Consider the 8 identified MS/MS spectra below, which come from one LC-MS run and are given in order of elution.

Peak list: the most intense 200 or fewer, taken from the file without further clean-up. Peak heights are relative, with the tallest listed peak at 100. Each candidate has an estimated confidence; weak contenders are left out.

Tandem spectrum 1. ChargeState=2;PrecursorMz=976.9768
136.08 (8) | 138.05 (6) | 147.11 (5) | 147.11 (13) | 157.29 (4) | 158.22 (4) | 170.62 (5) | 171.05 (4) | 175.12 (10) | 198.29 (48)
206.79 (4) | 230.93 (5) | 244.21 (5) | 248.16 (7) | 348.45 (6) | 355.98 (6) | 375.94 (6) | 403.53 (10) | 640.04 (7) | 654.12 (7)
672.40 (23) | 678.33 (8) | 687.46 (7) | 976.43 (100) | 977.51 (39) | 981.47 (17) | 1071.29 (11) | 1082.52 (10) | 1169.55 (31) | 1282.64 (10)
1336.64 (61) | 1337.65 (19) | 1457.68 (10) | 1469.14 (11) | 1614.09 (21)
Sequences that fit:
1. SLNNNQISTTTTTAEETK [90%]
Residues the ladder does not order: S1-Q6, T13-E16
Peak assignments: 147.11 [y1] | 248.16 [y2] | 678.33 [y6] | 981.47 [y9] | 1082.52 [y10] | 1169.55 [y11] | 1282.64 [y12]

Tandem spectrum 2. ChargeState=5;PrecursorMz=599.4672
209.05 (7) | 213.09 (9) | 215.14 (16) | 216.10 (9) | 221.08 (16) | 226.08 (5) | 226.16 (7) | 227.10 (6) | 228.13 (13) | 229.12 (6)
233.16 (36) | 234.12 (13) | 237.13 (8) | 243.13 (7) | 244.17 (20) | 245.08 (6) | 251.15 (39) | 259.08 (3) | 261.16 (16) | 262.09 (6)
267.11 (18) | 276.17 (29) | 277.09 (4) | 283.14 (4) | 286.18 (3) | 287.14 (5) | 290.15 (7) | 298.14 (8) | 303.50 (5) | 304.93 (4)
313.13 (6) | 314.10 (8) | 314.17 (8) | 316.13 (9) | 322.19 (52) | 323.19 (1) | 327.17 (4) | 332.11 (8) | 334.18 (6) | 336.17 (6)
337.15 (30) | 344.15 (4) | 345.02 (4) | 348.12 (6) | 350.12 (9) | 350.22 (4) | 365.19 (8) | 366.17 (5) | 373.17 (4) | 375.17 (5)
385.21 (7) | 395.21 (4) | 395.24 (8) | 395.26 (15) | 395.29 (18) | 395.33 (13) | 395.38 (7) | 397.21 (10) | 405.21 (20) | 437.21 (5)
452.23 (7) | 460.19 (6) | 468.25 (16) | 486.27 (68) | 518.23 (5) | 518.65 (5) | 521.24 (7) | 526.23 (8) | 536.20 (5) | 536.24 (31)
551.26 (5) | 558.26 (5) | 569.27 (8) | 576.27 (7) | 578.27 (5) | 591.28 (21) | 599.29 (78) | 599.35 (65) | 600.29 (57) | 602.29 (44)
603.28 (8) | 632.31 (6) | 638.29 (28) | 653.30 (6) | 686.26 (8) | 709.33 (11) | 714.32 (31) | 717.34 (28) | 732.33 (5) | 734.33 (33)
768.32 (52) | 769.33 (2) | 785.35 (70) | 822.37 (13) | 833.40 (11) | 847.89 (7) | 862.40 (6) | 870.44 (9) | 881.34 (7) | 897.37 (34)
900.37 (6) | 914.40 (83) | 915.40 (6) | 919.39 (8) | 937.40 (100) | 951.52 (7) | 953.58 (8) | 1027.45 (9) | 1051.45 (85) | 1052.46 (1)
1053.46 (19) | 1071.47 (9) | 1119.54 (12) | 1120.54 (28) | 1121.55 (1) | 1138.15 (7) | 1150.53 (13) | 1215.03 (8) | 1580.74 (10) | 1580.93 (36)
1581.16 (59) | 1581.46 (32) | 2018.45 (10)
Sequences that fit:
1. IHNSSNDEM[Oxidation]NLGSWELVHEADGHETR [99%]
Source protein: LTD domain-containing protein (A0A5K4FFR4); Residues the ladder does not order: I1-H2, S5-N6, M9-E15, D21-H23, T25-R26
Peak assignments: 251.15 [b2] | 276.17 [y2] | 350.22 [int(LVH)] | 365.19 [b3] | 375.17 [int(M[Oxidation]NL)] | 405.21 [y3] | 437.21 [int(VHEA)] | 452.23 [b4] | 460.19 [int(GSWE)] | 521.24 [b5-H2O] | 526.23 [y9++] | 632.31 [y11++] | 653.30 [b6] | 714.32 [y6] | 768.32 [b7] | 769.33 [b7 isotope] | 785.35 [y7] | 897.37 [b8] | 914.40 [y8] | 915.40 [y8 isotope] | 1051.45 [y9] | 1052.46 [y9 isotope] | 1150.53 [y10]

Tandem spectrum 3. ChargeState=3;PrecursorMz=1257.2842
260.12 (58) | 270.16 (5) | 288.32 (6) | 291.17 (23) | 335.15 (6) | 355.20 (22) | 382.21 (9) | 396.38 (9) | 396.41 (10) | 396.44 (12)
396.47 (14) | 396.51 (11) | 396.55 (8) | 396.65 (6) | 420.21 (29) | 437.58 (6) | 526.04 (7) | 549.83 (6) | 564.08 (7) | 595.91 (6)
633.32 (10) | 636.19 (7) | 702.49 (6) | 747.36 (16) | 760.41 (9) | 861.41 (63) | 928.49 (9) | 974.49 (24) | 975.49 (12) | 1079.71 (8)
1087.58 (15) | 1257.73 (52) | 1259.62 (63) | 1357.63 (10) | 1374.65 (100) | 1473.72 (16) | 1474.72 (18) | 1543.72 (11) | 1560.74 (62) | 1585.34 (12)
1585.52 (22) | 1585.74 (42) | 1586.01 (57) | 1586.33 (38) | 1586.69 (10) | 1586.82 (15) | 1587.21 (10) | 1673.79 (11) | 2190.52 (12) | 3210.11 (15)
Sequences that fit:
1. SATLPANVQHLSVM[Oxidation]SNSNTLQSVDGDLLNNNVEGSK [90%]
Residues the ladder does not order: S1-T3, L4-Q21, G25-D26, N31-V32, G34-K36
Peak assignments: 260.12 [b3] | 291.17 [y3] | 355.20 [b4-H2O] | 382.21 [int(PANV)] | 420.21 [y4] | 633.32 [y6] | 747.36 [y7] | 861.41 [y8] | 974.49 [y9] | 1087.58 [y10] | 1259.62 [y12] | 1357.63 [y13-NH3] | 1374.65 [y13] | 1473.72 [y14] | 1474.72 [y14 isotope] | 1543.72 [y15-NH3] | 1560.74 [y15]

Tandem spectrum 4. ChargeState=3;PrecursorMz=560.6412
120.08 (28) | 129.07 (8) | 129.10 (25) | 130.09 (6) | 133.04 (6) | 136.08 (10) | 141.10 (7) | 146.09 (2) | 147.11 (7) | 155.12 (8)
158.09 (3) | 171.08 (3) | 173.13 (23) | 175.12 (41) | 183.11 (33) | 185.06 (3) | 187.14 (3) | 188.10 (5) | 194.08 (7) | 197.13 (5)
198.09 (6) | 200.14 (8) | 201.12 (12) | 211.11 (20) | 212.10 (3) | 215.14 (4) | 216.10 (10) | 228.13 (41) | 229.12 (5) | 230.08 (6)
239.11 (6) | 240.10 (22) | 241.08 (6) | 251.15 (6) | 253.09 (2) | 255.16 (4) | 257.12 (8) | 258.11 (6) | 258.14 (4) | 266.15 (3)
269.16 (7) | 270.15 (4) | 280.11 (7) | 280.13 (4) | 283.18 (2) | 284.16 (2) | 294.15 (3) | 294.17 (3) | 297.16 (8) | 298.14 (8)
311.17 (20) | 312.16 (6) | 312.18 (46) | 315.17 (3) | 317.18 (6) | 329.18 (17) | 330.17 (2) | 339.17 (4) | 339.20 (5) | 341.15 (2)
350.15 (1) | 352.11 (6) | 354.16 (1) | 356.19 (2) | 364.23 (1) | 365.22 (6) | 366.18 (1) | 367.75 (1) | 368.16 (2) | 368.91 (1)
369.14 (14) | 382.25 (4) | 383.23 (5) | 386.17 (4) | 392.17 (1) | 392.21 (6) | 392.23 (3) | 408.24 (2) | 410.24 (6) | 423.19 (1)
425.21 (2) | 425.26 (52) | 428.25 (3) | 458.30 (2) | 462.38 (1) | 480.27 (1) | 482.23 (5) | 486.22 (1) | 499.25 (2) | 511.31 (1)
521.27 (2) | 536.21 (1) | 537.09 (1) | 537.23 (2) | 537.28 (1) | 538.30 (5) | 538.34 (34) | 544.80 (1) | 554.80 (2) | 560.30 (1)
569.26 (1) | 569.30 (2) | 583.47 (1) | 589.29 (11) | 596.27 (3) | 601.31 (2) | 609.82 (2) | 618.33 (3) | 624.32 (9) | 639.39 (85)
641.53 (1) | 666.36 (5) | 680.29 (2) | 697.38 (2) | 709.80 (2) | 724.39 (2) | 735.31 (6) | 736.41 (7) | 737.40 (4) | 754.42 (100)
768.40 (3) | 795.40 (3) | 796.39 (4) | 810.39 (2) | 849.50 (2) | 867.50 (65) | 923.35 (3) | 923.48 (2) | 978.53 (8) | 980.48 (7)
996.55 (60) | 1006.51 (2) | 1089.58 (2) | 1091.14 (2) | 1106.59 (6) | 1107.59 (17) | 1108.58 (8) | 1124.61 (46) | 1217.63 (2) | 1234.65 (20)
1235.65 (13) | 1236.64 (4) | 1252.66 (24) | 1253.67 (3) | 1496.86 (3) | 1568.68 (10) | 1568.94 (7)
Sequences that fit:
1. LNTVQQELDTLIHR [99%]
Source protein: Paramyosin (A0A3Q0KEE5); Residues the ladder does not order: L1-N2
Peak assignments: 158.09 [y1-NH3] | 173.13 [int(TV-CO)] | 175.12 [y1] | 183.11 [int(TV-H2O)] | 187.14 [int(TL-CO)] | 188.10 [int(NT-CO)] | 197.13 [int(TL-H2O)] | 198.09 [int(NT-H2O)] | 200.14 [a2] | 201.12 [int(TV)] | 211.11 [b2-NH3] | 215.14 [int(TL)] | 216.10 [int(NT)] | 228.13 [b2] | 229.12 [int(LD)] | 240.10 [int(QE-H2O)] | 251.15 [int(IH)] | 257.12 [int(QQ)] | 258.11 [int(QE)] | 294.17 [y2-H2O] | 297.16 [int(NTV-H2O)] | 311.17 [b3-H2O] | 312.16 [b3-NH3] | 312.18 [y2] | 315.17 [int(NTV)] | 329.18 [b3] | 330.17 [int(LDT)] | 356.19 [int(VQQ)] | 364.23 [int(LIH)] | 368.16 [int(QQE-H2O)] | 386.17 [int(QQE)] | 408.24 [y3-NH3] | 410.24 [b4-H2O] | 425.26 [y3] | 428.25 [b4] | 486.22 [int(QELD)] | 499.25 [int(QQEL)] | 538.30 [b5-H2O] | 538.34 [y4] | 639.39 [y5] | 666.36 [b6-H2O] | 736.41 [y6-H2O] | 737.40 [y6-NH3] | 754.42 [y6] | 795.40 [b7-H2O] | 796.39 [b7-NH3] | 849.50 [y7-H2O] | 867.50 [y7] | 978.53 [y8-H2O] | 996.55 [y8] | 1106.59 [y9-H2O] | 1107.59 [y9-NH3] | 1124.61 [y9] | 1234.65 [y10-H2O] | 1235.65 [y10-H2O isotope] | 1252.66 [y10] | 1253.67 [y10 isotope]

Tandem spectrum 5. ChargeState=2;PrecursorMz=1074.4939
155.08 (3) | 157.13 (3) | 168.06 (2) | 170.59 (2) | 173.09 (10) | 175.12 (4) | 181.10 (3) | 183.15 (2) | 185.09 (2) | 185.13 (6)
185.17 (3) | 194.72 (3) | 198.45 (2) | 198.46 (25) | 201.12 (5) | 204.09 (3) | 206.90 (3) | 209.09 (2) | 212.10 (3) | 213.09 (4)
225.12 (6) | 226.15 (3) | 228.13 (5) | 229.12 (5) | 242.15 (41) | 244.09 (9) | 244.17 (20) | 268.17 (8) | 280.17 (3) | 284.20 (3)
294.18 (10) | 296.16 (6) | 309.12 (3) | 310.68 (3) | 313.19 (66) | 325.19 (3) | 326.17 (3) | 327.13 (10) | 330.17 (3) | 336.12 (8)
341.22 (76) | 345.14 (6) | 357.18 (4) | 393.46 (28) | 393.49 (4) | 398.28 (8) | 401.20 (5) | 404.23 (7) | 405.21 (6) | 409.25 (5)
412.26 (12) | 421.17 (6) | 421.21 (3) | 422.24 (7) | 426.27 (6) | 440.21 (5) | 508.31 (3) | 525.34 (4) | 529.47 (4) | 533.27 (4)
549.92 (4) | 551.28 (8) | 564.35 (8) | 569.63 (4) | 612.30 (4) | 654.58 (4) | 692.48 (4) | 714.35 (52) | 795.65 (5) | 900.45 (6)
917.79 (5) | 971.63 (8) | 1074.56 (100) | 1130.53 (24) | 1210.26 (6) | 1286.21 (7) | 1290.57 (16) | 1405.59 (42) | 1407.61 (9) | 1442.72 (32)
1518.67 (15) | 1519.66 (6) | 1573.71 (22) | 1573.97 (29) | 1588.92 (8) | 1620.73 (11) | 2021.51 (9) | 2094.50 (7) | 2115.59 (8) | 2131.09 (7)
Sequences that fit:
1. ATIDQTLDC[Carbamidomethyl]TESVYEQFK [99%]
Residues the ladder does not order: A1-T2, I3-D4, Q5-T6, T10-E11, S12-V13, F17-K18
Peak assignments: 155.08 [b2-H2O] | 173.09 [b2] | 268.17 [b3-H2O] | 294.18 [y2] | 327.13 [int(DQT-H2O)] | 330.17 [int(TID)] | 345.14 [int(DQT)] | 357.18 [int(IDQ)] | 401.20 [b4] | 404.23 [y3-H2O] | 405.21 [y3-NH3] | 421.17 [int(YEQ)] | 422.24 [y3] | 533.27 [y4-H2O] | 551.28 [y4] | 612.30 [b6-H2O] | 714.35 [y5] | 900.45 [y7] | 1130.53 [y9] | 1290.57 [y10] | 1405.59 [y11] | 1518.67 [y12]

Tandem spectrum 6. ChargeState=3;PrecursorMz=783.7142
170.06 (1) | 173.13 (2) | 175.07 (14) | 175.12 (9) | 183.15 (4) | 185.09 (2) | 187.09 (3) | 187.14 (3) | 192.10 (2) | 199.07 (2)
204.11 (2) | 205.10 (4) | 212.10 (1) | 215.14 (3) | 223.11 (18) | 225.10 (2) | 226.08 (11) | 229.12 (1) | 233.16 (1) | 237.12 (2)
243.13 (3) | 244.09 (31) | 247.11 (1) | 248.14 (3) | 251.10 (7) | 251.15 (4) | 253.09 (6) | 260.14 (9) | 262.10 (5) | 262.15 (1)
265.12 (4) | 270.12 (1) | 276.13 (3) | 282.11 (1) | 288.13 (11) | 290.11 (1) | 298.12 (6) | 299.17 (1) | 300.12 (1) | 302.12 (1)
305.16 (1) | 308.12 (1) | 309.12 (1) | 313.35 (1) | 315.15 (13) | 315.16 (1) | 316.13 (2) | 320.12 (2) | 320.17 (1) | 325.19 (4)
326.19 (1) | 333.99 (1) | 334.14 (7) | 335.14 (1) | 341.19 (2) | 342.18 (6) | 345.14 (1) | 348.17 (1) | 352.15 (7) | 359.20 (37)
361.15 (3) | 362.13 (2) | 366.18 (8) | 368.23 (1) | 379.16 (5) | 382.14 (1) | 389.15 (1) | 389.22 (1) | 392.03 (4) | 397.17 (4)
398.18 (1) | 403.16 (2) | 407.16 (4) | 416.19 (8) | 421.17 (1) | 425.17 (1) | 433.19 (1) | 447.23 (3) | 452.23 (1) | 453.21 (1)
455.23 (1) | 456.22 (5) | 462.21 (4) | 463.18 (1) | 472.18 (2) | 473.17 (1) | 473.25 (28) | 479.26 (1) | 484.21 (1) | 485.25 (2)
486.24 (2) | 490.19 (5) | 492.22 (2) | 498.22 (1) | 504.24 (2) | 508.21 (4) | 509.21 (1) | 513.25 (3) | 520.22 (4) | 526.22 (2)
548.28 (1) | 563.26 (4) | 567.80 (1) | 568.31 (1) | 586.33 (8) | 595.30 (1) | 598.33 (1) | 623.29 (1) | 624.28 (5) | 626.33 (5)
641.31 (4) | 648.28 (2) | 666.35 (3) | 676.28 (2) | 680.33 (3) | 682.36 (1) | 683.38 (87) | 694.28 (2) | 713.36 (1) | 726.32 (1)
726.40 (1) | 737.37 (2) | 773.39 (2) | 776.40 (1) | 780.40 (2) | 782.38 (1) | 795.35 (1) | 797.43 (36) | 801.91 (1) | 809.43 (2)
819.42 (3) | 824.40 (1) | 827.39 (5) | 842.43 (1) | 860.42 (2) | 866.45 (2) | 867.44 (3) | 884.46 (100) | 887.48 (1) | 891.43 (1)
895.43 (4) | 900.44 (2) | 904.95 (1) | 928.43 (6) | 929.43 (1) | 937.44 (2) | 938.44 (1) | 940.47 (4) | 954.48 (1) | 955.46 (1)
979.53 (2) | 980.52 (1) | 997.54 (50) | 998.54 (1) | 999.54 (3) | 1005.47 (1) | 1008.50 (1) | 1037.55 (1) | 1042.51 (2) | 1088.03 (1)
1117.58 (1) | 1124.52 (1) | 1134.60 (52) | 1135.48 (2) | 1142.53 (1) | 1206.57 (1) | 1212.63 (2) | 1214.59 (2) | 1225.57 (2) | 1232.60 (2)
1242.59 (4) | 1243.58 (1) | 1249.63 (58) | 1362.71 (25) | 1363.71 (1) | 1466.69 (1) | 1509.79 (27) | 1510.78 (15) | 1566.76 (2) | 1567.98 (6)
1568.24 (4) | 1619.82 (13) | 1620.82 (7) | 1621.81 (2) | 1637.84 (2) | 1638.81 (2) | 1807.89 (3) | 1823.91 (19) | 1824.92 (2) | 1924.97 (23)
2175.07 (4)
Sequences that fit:
1. SSSYTWQFIDHLSNPINPSR [99%]
Residues the ladder does not order: none
Peak assignments: 175.07 [b2] | 175.12 [y1] | 185.09 [int(PS)] | 212.10 [int(NP)] | 223.11 [int(SY-CO)] | 225.10 [int(DH-CO)] | 229.12 [int(ID)] | 237.12 [int(YT-CO)] | 244.09 [b3-H2O] | 247.11 [int(YT-H2O)] | 248.14 [int(QF-CO)] | 251.10 [int(SY)] | 251.15 [int(HL)] | 253.09 [int(DH)] | 260.14 [int(TW-CO)] | 262.10 [b3] | 262.15 [y2] | 265.12 [int(YT)] | 270.12 [int(TW-H2O)] | 276.13 [int(QF)] | 288.13 [int(TW)] | 315.15 [int(WQ)] | 315.16 [int(LSN)] | 325.19 [int(NPI)] | 326.19 [int(NPI) isotope] | 334.14 [int(SYT-H2O)] | 335.14 [int(SYT-H2O) isotope] | 341.19 [y3-H2O] | 342.18 [y3-NH3] | 352.15 [int(SYT)] | 359.20 [y3] | 366.18 [int(IDH)] | 389.22 [int(QFI)] | 397.17 [a4] | 398.18 [int(TWQ-H2O)] | 407.16 [b4-H2O] | 416.19 [int(TWQ)] | 425.17 [b4] | 452.23 [int(HLSN)] | 453.21 [int(DHLS)] | 455.23 [y4-H2O] | 456.22 [y4-NH3] | 462.21 [int(WQF)] | 473.25 [y4] | 479.26 [int(IDHL)] | 504.24 [int(QFID)] | 508.21 [b5-H2O] | 509.21 [b5-H2O isotope] | 513.25 [int(FIDH)] | 526.22 [b5] | 563.26 [int(TWQF)] | 567.80 [y10++] | 586.33 [y5] | 666.35 [y6-NH3] | 683.38 [y6] | 694.28 [b6-H2O] | 780.40 [y7-NH3] | 797.43 [y7] | 819.42 [y14++] | 866.45 [y8-H2O] | 867.44 [y8-NH3] | 884.46 [y8] | 954.48 [y16-NH3++] | 979.53 [y9-H2O] | 980.52 [y9-NH3] | 997.54 [y9] | 998.54 [y9 isotope] | 1117.58 [y10-NH3] | 1134.60 [y10] | 1232.60 [y11-NH3] | 1249.63 [y11] | 1362.71 [y12] | 1363.71 [y12 isotope] | 1509.79 [y13] | 1510.78 [y13 isotope] | 1619.82 [y14-H2O] | 1620.82 [y14-H2O isotope] | 1621.81 [y14-H2O 2nd isotope] | 1637.84 [y14] | 1823.91 [y15] | 1824.92 [y15 isotope] | 1924.97 [y16] | 2175.07 [y18]

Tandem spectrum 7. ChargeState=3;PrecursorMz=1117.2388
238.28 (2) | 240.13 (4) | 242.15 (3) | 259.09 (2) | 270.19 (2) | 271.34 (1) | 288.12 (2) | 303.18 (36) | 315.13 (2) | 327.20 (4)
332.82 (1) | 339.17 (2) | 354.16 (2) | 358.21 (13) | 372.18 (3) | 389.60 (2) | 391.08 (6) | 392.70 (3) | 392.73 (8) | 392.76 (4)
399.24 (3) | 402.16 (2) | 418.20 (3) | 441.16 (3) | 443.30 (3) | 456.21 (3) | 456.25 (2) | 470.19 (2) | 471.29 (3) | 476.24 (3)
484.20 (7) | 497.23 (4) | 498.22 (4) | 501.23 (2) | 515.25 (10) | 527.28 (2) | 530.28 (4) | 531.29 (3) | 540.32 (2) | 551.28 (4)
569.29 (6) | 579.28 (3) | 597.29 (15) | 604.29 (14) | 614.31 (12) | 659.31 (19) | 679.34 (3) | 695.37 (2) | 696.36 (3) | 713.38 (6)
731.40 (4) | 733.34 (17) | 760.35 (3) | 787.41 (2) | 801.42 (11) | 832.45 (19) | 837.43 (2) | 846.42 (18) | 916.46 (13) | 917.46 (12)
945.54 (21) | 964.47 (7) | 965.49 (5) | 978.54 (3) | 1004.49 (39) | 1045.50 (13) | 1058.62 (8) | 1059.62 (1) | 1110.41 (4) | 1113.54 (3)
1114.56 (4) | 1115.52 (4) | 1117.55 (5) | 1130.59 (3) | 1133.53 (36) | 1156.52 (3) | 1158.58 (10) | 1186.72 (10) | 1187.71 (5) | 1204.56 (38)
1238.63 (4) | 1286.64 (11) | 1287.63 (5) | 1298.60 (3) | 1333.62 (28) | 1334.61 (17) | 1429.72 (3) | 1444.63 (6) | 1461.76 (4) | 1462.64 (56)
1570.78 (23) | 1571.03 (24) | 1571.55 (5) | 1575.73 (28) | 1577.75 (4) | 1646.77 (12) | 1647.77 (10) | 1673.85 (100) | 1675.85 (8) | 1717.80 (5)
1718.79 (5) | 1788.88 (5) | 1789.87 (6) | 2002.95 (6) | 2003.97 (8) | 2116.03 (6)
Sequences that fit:
1. VSAENLVYPIFLSQDPDC[Carbamidomethyl]DKIITSLIDQR [99%]
Source protein: Delta-aminolevulinic acid dehydratase (A0A3Q0KFB6); Residues the ladder does not order: V1-N5, Y8-L12, S13-Q14, P16-D17, C18-D19, S24-L25, Q28-R29
Peak assignments: 240.13 [b3-H2O] | 288.12 [int(SAE)] | 303.18 [y2] | 315.13 [int(AEN)] | 327.20 [int(NLV)] | 358.21 [int(PIF)] | 402.16 [int(SAEN)] | 418.20 [y3] | 456.25 [int(ENLV)] | 471.29 [int(PIFL)] | 484.20 [b5-NH3] | 501.23 [b5] | 531.29 [y4] | 597.29 [b6-NH3] | 614.31 [b6] | 695.37 [b7-H2O] | 696.36 [b7-NH3] | 713.38 [b7] | 731.40 [y6] | 832.45 [y7] | 837.43 [y14++] | 945.54 [y8] | 1058.62 [y9] | 1059.62 [y9 isotope] | 1186.72 [y10] | 1461.76 [y12] | 1673.85 [y14] | 1788.88 [y15] | 2003.97 [y17]

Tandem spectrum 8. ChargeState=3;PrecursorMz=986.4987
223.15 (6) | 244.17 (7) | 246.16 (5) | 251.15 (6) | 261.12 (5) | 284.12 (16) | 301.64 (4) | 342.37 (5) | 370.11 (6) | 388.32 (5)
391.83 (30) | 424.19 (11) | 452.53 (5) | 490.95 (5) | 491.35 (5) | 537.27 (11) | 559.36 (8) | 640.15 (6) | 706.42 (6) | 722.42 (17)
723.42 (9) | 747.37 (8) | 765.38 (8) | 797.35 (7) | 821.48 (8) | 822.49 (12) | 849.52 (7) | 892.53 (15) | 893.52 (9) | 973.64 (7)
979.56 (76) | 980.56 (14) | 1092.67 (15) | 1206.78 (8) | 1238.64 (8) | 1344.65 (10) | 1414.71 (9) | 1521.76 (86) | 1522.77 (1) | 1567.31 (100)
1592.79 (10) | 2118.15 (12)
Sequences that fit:
1. LMEPYYLVEVQAPADC[Carbamidomethyl]VSAVYTVLAR [90%]
Source protein: 116 kDa U5 small nuclear ribonucleoprotein component (A0A3Q0KJE0); Residues the ladder does not order: L1-Y6, L7-Q11, P13-D15, C16-V17, T22-L24, A25-R26
Peak assignments: 246.16 [y2] | 261.12 [int(PY)] | 284.12 [int(PAD)] | 424.19 [int(PYY)] | 537.27 [int(PYYL)] | 559.36 [y5] | 722.42 [y6] | 723.42 [y6 isotope] | 765.38 [int(PYYLVE)] | 797.35 [b6] | 821.48 [y7] | 892.53 [y8] | 979.56 [y9] | 980.56 [y9 isotope] | 1238.64 [y11] | 1521.76 [y14] | 1522.77 [y14 isotope] | 1592.79 [y15]

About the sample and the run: Sample organism: Schistosoma mansoni. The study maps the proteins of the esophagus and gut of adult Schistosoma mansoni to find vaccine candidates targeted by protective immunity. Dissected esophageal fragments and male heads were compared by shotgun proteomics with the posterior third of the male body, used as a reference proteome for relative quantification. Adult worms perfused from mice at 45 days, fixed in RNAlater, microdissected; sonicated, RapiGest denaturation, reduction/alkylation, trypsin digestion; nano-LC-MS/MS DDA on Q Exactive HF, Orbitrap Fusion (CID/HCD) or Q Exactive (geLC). Enzyme used for proteolysis: trypsin.